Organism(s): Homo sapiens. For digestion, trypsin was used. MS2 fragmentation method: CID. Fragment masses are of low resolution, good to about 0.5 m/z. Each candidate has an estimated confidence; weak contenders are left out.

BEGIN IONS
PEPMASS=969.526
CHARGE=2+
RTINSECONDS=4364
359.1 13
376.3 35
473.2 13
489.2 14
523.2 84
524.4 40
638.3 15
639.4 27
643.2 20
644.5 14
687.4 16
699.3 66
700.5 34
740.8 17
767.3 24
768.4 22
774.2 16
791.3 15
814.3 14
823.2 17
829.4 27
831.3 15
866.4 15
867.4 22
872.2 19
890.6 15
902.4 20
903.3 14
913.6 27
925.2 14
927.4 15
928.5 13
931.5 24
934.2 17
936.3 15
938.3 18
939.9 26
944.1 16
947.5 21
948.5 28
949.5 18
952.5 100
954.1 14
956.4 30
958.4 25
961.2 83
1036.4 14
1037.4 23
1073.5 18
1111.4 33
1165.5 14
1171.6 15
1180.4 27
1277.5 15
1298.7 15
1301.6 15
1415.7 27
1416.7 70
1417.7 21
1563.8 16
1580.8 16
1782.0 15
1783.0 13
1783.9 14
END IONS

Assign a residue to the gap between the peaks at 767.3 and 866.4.
Gap 99.1: valine (V), residue mass 99.1.

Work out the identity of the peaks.
| m/z | ion |
|---|---|
| 376.3 | y1 +K(tmt) |
| 523.2 | y2 +F |
| 638.3 | y3 +D |
| 767.3 | y4 +E |
| 866.4 | y5 +V |
| 1036.4 | y7 +GL |
| 359.1 | b1 +(tmt)-E |
| 643.2 | b4 +LGN |
| 774.2 | b5 +M |
| 902.4 | b6 +Q |
| 1171.6 | b9 +GLV |
| 1415.7 | b11 +ED |
| 524.4 | y2 iso1 |
| 903.3 | b6 iso1 |

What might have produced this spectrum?
- (tmt)-ELGNMQGLVEDFK(tmt) (confidence 0.99)

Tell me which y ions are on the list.
y1, y2, y3, y4, y5 and y7.

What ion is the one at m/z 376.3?
m/z 376.3 represents y1, namely the last residue (K), charge 1+.

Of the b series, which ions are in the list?
b1, b4, b5, b6, b9 and b11.